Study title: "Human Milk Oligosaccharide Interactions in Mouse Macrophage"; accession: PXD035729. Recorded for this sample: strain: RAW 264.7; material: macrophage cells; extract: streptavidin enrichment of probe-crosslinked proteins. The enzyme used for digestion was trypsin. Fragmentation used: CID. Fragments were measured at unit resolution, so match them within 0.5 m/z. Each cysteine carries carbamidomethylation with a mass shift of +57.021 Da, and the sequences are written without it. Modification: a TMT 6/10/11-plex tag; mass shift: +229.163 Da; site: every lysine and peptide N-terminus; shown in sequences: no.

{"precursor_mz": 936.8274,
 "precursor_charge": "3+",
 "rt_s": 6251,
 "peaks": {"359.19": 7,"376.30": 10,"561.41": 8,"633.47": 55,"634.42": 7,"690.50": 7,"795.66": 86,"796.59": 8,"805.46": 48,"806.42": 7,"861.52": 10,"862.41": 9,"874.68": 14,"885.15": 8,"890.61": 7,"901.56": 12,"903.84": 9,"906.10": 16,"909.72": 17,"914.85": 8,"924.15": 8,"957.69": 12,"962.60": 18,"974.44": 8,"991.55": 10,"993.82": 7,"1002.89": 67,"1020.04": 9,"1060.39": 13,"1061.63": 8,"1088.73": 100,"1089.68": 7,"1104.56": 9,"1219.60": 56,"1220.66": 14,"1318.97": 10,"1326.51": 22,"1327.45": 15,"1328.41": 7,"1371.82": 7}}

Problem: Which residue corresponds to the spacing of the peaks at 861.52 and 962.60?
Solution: Delta = 101.08; match: threonine (T) (residue mass 101.05).

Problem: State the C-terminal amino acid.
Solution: K = lysine.

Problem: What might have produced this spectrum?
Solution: EAMEDGEIDGNKVTLDWAK
Estimated confidence: 99%
Competing matches: none

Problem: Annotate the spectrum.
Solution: [(359.19, "b1"), (376.30, "y1"), (561.41, "b3"), (633.47, "y3"), (634.42, "y3 M+1"), (690.50, "b4"), (795.66, "y10^2"), (805.46, "b5"), (806.42, "b5 M+1"), (861.52, "y5"), (874.68, "b12^2"), (909.72, "y12^2"), (924.15, "b13^2"), (962.60, "y6"), (991.55, "b7"), (993.82, "y14-H2O^2"), (1002.89, "y14^2"), (1060.39, "y15^2"), (1088.73, "b16^2"), (1104.56, "b8"), (1219.60, "b9"), (1220.66, "b9 M+1")]

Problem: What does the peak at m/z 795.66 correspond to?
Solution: You are looking at y10^2 at m/z 795.66, which corresponds to the last 10 residues (GNKVTLDWAK), charge 2+.

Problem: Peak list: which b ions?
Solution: b1, b3, b4, b5, b7, b8, b9, b12, b13 and b16.